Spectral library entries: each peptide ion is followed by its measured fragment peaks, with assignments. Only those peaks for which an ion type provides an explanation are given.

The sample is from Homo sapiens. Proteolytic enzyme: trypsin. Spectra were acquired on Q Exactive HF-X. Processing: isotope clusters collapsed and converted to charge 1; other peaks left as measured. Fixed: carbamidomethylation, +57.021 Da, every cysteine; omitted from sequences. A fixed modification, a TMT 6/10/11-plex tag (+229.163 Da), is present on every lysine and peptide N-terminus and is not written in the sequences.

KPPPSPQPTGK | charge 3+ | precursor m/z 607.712
230.171	100	whole tag
282.145	3	internal PPS
376.277	10	y1+
379.198	6	internal PPPS
433.297	16	y2+
507.257	3	internal PPSPQ
534.347	14	y3+
559.435	29	a1+
587.430	66	b1+
604.311	7	internal PPPSPQ
631.399	72	y4+
684.482	19	b2+
742.431	7	y5-NH3+
753.540	13	a3+
781.536	5	b3+
856.511	9	y6+
937.625	15	a5+
947.610	8	b5-H2O+
965.621	31	b5+
1137.649	15	y9+
1162.739	7	a7+
1190.733	10	b7+
1234.701	6	y10+
Match probability: 99%